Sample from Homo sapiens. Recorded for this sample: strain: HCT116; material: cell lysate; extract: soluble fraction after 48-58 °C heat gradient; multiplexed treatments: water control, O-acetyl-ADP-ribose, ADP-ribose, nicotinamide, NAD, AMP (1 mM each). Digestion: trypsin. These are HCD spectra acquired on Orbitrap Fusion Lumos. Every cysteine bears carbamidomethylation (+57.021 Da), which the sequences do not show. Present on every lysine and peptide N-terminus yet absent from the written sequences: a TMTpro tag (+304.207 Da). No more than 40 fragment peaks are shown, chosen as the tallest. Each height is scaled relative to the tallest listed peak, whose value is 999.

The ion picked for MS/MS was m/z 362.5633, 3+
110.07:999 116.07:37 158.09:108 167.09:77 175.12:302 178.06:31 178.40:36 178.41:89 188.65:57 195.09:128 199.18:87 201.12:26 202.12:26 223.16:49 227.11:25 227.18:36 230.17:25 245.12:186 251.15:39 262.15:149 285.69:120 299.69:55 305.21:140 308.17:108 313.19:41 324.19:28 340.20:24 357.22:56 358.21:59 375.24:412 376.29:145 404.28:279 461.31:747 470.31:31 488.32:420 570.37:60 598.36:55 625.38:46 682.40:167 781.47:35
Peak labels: 175.12: y1 +R, 262.15: y2 +S, 375.24: y3 +L, 488.32: y4 +L, 625.38: y5 +H, 313.19: y5^2, 682.40: y6 +G, 404.28: b1 +V, 461.31: b2 +G, 598.36: b3 +H, 299.69: b3^2, 158.09: y1-NH3, 245.12: y2-NH3, 357.22: y3-H2O, 358.21: y3-NH3, 470.31: y4-H2O, 376.29: a1, 570.37: a3, 167.09: internal GH-CO, 195.09: internal GH, 199.18: internal LL-CO, 201.12: internal LS, 223.16: internal HL-CO, 227.18: internal LL, 251.15: internal HL, 308.17: internal GHL, 110.07: immonium H, 305.21: cleaved tag
Top candidate: VGHLLSR
Posterior probability: 0.99
Other contenders: none
Elemental formula: C42[13C]7H85N13[15N]2O12
Precursor error: +0.3 ppm
Explained intensity: 90%
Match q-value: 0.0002
Protein match: G-patch domain and KOW motifs-containing protein (GPKOW, Q92917)
Organism: Homo sapiens
Observed mass: 1084.668 Da
Order not fixed by the main ion series: none